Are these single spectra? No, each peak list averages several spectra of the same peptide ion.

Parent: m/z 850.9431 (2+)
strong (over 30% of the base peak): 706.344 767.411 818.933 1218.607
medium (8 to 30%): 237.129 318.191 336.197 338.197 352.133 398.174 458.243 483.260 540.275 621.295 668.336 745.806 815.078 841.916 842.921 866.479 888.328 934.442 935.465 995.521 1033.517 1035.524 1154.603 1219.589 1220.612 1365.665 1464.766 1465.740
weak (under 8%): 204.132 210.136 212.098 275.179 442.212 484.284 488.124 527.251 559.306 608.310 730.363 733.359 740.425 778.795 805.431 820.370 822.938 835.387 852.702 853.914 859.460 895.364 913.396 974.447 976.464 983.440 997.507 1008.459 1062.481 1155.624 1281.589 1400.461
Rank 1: HVVFGQVVEGM[Oxidation]DIVR
Estimated probability: 0.99
Runners-up: none
Mods: oxidation on M11
Calculated monoisotopic mass: 1699.8716 Da
Share of listed intensity explained: 58%
Bond coverage: 8 of 14
Order not shown by the fragments: H1-V2, G10-R15
Ions assigned:
237.129  b2
318.191  b3-H2O
336.197  b3
483.260  b4
484.284  y4-H2O
540.275  b5
668.336  b6
706.344  y6
767.411  b7
818.933  prec-CH4SO++
835.387  y7
841.916  prec-H2O++
866.479  b8
934.442  y8
995.521  b9
1033.517  y9
1035.524  b10-NH3
1154.603  y11-CH4SO
1155.624  y11-CH4SO iso1
1218.607  y11
1365.665  y12
1464.766  y13

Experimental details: This one is from Zea mays. The spectra were recorded with CID fragmentation.